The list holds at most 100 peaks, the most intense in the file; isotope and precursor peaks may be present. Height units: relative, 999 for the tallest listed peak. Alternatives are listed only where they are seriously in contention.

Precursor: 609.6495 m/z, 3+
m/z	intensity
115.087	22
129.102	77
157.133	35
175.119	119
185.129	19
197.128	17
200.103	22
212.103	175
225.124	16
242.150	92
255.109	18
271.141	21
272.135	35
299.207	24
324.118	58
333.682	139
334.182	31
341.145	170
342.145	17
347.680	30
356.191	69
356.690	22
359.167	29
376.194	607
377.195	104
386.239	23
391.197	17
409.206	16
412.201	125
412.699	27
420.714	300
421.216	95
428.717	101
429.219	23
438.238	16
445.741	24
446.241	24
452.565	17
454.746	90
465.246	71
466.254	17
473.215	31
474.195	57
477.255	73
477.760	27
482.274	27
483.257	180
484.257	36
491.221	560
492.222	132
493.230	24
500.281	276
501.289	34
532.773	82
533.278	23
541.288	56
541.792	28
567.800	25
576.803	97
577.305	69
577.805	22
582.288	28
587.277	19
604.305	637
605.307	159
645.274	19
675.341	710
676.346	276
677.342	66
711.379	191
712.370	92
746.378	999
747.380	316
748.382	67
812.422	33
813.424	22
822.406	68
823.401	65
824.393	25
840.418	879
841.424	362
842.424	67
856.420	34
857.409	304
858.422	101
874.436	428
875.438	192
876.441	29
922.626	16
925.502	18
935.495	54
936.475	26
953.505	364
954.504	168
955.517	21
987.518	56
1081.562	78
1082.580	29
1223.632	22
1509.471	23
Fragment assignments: 175.119: y1 +R, 376.194: y3 +SN, 491.221: y4 +D, 604.305: y5 +I, 675.341: y6 +A, 746.378: y7 +A, 874.436: y8 +Q, 987.518: y9 +L, 711.379: b7, 356.191: b7++, 840.418: b8 +E, 420.714: b8++, 953.505: b9 +L, 477.255: b9++, 1081.562: b10 +Q, 541.288: b10++, 576.803: b11++ +A, 1223.632: b12 +A, 272.135: y2-NH3, 359.167: y3-NH3, 474.195: y4-NH3, 587.277: y5-NH3, 856.420: y8-H2O, 857.409: y8-NH3, 428.717: y8-H2O++, 347.680: b7-NH3++, 822.406: b8-H2O, 412.201: b8-NH3++, 935.495: b9-H2O, 936.475: b9-NH3, 532.773: b10-NH3++, 567.800: b11-H2O++, 812.422: a8, 157.133: internal AL-CO, 185.129: internal AL, 200.103: internal QA, 242.150: internal LQ, 271.141: internal QAA, 356.690: b7++ iso1, 377.195: y3 iso1, 412.699: b8-NH3++ iso1, 421.216: b8++ iso1, 429.219: y8-H2O++ iso1, 477.760: b9++ iso1, 492.222: y4 iso1, 493.230: y4 iso2, 533.278: b10-NH3++ iso1, 541.792: b10++ iso1, 577.305: b11++ iso1, 577.805: b11++ iso2, 605.307: y5 iso1, 676.346: y6 iso1, 747.380: y7 iso1, 748.382: y7 iso2, 813.424: a8 iso1, 841.424: b8 iso1, 842.424: b8 iso2, 875.438: y8 iso1, 876.441: y8 iso2, 954.504: b9 iso1
Best candidate: [Acetyl]-RALSSPGELQAAIDSNR - 0.99
Modifications: acetylation on the N-terminus
Calculated mass: 1825.9282 Da
Intensity explained: 82%
Protein: AT-rich interactive domain-containing protein 3C (ARID3C, A6NKF2)
Taxon: Homo sapiens
Residues the ladder does not order: R1-G7, S15-N16

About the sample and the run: The specimen is from Homo sapiens. Fragmentation mode: HCD.